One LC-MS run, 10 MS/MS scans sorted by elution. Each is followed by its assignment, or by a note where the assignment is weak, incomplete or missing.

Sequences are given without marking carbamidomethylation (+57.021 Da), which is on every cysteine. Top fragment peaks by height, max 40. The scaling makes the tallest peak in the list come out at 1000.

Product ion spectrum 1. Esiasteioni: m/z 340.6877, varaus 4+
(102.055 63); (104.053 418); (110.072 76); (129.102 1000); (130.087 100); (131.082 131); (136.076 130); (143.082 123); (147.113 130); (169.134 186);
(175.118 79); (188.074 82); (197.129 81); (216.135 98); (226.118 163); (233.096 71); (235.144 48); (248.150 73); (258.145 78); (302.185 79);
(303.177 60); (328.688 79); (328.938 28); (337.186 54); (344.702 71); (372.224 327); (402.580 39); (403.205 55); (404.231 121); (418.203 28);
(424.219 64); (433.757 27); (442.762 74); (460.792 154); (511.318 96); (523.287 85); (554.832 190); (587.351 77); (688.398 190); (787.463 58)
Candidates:
#1 MESKPVTSKPQK, 0.99
Peak identities:
102.055	E immonium
104.053	M immonium
129.102	y1-H2O
130.087	y1-NH3
147.113	y1
233.096	a2
258.145	y2-NH3
344.702	y6++
372.224	y3
433.757	y8-H2O++
442.762	y8++
587.351	y5
688.398	y6
787.463	y7

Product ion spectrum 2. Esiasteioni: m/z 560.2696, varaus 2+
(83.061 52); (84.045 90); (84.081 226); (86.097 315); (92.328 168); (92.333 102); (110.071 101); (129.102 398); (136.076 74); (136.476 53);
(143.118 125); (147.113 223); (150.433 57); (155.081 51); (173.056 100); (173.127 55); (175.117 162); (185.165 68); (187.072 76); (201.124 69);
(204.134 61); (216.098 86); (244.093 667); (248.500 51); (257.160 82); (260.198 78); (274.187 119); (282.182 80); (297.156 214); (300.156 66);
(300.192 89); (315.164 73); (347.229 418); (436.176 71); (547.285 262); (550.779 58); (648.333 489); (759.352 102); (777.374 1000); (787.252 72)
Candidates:
#1 GDAVETGSEVR, 0.99
Peak identities:
84.045	E-H2O immonium
173.056	b2
175.117	y1
187.072	int. DA
216.098	a3
244.093	b3
257.160	y2-NH3
274.187	y2
300.156	int. AVE
547.285	y5
648.333	y6
777.374	y7

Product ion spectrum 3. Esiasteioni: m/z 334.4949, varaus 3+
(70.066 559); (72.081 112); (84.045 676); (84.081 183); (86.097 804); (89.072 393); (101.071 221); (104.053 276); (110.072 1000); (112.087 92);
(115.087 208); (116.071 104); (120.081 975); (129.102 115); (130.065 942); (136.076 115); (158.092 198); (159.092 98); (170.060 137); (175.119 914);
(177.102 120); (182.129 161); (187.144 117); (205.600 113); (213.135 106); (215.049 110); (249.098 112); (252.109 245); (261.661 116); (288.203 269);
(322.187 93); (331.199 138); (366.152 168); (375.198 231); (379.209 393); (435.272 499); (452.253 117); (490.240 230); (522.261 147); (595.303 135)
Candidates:
#1 HNWGQGFR, 0.98
Peak identities:
84.045	Q-NH3 immonium
101.071	Q immonium
110.072	H immonium
112.087	R-NH3 immonium
120.081	F immonium
158.092	y1-NH3
159.092	W immonium
175.119	y1
252.109	b2
322.187	y2
379.209	y3
490.240	y4-NH3

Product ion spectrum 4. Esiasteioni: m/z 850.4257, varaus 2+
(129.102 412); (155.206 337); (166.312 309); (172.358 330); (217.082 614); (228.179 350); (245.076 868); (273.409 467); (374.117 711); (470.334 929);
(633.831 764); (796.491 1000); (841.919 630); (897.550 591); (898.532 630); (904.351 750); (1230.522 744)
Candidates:
#1 DEEEDGKTPTQPLLK, 0.90
Peak identities:
129.102	y1-H2O
217.082	a2
245.076	b2
374.117	b3
470.334	y4
796.491	y7
841.919	precursor-NH3++
897.550	y8
904.351	b8
1230.522	b11

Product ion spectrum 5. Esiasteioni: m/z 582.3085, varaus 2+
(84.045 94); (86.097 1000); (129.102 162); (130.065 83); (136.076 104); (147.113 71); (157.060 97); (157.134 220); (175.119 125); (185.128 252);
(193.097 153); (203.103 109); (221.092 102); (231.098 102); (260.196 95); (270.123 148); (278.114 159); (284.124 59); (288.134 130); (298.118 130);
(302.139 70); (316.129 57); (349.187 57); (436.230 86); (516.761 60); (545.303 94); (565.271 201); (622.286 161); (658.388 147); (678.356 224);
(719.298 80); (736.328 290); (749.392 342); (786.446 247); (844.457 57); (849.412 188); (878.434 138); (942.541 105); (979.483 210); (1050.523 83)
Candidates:
#1 IATEAIENFR, 0.99
Peak identities:
84.045	E-H2O immonium
86.097	L/I immonium
157.134	a2
175.119	y1
185.128	b2
203.103	int. TE-CO
231.098	int. TE
436.230	y3
516.761	y9-H2O++
565.271	y4
678.356	y5
749.392	y6
878.434	y7
979.483	y8
1050.523	y9
Probably mixed in: GYGVQIEQIR, charge 2, m/z 581.82; its peaks: b2 221.092, b3 278.114, y4 545.303, y5 658.388, y6 786.446, y8 942.541

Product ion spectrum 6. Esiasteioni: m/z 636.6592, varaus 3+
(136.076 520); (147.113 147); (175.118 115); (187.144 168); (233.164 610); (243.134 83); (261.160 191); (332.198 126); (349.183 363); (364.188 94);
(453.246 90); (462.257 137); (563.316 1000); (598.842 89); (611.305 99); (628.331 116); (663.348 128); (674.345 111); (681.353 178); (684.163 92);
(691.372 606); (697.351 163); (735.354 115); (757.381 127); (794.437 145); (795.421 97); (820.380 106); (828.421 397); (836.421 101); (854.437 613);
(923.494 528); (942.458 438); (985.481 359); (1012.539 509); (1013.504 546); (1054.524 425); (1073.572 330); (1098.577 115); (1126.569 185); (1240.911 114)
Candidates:
#1 KPSPPSSLEMYQTLSSR, 0.99
Peak identities:
136.076	Y immonium
175.118	y1
243.134	int. LE
349.183	y3
453.246	b9-H2O++
563.316	y5
611.305	int. PPSSLE
663.348	b7-H2O
674.345	y6-NH3
681.353	b7
691.372	y6
794.437	b8
836.421	y7-H2O
854.437	y7
923.494	b9
985.481	y8
1054.524	b10

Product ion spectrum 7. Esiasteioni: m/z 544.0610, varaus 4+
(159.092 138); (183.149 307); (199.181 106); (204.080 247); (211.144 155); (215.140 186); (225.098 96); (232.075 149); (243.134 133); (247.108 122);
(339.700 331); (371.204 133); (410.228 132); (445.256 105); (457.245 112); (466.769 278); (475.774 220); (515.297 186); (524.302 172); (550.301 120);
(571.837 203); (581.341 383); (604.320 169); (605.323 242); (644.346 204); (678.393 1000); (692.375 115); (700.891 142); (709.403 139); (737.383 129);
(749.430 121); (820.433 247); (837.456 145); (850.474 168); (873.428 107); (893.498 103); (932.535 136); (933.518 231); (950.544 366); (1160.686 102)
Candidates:
#1 QLVRPDQLPIYTAPPLHSK, 0.99
Peak identities:
183.149	int. LP-CO
211.144	int. LP
225.098	int. HS
339.700	y6++
371.204	y3
410.228	b7-H2O++
445.256	int. PPLH
466.769	b8-H2O++
475.774	b8++
515.297	b9-H2O++
524.302	b9++
571.837	b10-H2O++
581.341	y5
678.393	y6
692.375	b6-NH3
709.403	b6
749.430	y7
820.433	b7-NH3
837.456	b7
850.474	y8
893.498	b16-NH3++
932.535	b8-H2O
933.518	b8-NH3
950.544	b8
1160.686	b10

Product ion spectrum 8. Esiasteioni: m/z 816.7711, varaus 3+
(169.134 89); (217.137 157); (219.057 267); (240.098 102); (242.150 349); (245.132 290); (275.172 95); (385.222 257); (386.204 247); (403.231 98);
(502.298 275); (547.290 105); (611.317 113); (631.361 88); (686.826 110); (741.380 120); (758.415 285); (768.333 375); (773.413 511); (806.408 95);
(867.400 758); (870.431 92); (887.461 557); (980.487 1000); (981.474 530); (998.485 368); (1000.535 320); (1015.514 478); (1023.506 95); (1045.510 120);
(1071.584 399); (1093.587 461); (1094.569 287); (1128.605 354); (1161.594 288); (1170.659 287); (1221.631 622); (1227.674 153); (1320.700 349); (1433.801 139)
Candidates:
#1 AEMLDHAVLLQVIQEQQVQQK, 0.99
Peak identities:
217.137	int. ML-CO
242.150	int. LQ
245.132	int. ML
275.172	y2
385.222	y3-H2O
386.204	y3-NH3
403.231	y3
502.298	y4
547.290	b10++
611.317	b11++
741.380	y6-NH3
758.415	y6
768.333	b7
867.400	b8
870.431	y7-NH3
887.461	y7
980.487	b9
998.485	y8-NH3
1015.514	y8
1093.587	b10
1128.605	y9
1221.631	b11
1227.674	y10
1320.700	b12
1433.801	b13

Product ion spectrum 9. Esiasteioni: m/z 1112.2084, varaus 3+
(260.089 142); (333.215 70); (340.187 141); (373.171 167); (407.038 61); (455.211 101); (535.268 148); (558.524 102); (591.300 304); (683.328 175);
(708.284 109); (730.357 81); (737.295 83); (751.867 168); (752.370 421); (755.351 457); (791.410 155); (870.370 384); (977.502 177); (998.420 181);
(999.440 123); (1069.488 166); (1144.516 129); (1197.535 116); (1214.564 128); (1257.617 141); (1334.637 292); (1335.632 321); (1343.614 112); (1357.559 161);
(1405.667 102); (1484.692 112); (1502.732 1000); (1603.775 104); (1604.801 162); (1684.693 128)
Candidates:
#1 AQPLEDLDGFQELFQTPAGANDSVTVEESVK, 0.90
Peak identities:
333.215	y3
340.187	int. PLE
455.211	int. PLED
591.300	y5
751.867	y15++
791.410	y7
977.502	y9
1069.488	b10-NH3
1197.535	b11-NH3
1214.564	b11
1334.637	y13
1335.632	y13 isotope
1343.614	b12
1405.667	y14
1502.732	y15
1603.775	b14

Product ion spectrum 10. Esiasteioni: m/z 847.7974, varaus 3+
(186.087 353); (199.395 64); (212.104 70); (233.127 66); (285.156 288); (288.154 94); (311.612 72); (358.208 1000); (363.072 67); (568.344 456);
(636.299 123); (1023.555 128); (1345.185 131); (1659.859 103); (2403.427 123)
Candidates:
#1 ANVVSTVLPYFDLVNQNVPIPNK, 0.60
Peak identities:
186.087	b2
212.104	int. PN
285.156	b3
288.154	int. VST
358.208	y3
568.344	y5
636.299	int. PYFDL
1023.555	y9

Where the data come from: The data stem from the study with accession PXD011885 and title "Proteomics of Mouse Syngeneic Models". The biological material was derived from Mus musculus. Lysis in 100 mM sodium carbonate; 20,000 g pellet as membrane fraction solubilised in RIPA; FASP digestion with trypsin/LysC; nano-LC C18 EASY-Spray column on Q Exactive, label-free (LFQ). Digestion: trypsin. The mass spectrometer used was Q Exactive, with HCD as the fragmentation method.